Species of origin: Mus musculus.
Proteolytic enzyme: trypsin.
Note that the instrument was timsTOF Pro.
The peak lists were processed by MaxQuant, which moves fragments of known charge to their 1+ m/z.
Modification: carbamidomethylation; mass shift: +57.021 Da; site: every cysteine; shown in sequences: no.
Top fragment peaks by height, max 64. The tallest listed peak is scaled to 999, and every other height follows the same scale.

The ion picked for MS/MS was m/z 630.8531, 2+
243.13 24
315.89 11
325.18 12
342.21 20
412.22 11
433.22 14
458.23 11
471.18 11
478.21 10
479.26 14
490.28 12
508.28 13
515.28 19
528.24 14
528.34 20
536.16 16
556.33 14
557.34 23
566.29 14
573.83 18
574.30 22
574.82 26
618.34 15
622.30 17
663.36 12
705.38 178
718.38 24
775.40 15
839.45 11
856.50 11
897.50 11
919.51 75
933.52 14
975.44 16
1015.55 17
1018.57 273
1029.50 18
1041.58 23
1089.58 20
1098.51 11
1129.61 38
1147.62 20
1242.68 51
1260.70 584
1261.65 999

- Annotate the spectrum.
    1260.70 prec
  1018.57 y8
  705.38 y6
  919.51 y7
  1129.61 y9-H2O
  243.13 b2
  574.30 y9^2+
  1147.62 y9
  618.34 y5
  556.33 b4
  490.28 y4

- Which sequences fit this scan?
  LEVK[hydroxyisobutyryl]SQTLEK
Posterior probability: 0.90